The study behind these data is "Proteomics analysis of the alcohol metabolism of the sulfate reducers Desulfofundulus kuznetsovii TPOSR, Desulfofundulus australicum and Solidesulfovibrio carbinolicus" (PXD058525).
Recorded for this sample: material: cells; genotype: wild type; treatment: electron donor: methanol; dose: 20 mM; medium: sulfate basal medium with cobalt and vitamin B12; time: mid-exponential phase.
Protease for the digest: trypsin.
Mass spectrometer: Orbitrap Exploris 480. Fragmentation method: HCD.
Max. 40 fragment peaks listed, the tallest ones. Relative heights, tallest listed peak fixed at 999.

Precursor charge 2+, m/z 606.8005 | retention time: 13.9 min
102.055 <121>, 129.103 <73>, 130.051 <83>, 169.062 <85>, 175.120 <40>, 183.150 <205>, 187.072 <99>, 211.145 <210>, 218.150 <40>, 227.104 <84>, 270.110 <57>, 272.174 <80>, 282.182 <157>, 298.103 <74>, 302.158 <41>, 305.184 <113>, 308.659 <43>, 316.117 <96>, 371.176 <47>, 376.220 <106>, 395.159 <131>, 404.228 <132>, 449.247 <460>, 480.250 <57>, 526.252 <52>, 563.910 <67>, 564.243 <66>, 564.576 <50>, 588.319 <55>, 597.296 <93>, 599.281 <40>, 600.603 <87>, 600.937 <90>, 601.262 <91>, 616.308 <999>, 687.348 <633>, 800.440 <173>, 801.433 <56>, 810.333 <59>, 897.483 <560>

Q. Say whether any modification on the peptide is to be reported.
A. No, none.

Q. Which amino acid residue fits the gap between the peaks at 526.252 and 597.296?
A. gap=71.044; residue=alanine (A); residue mass=71.037

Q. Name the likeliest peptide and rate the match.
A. {"EGEPLAPDQTR": "high"}

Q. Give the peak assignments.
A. 102.055 (a1) | 169.062 (b2-H2O) | 175.120 (y1) | 183.150 (internal PL-CO) | 187.072 (b2) | 211.145 (internal PL) | 227.104 (internal EP) | 282.182 (internal PLA) | 298.103 (b3-H2O) | 308.659 (y5^2) | 316.117 (b3) | 395.159 (b4-H2O) | 404.228 (y3) | 449.247 (y8^2) | 526.252 (b5) | 597.296 (b6) | 599.281 (y5-NH3) | 616.308 (y5) | 687.348 (y6) | 800.440 (y7) | 897.483 (y8)

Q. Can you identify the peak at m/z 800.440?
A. The peak at m/z 800.440 is the ion y7, which here means the last 7 residues (LAPDQTR), charge 1+.

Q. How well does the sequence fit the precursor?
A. The theoretical m/z is 606.7964, which gives an error of +6.8 ppm.

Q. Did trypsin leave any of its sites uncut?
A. Count: 0.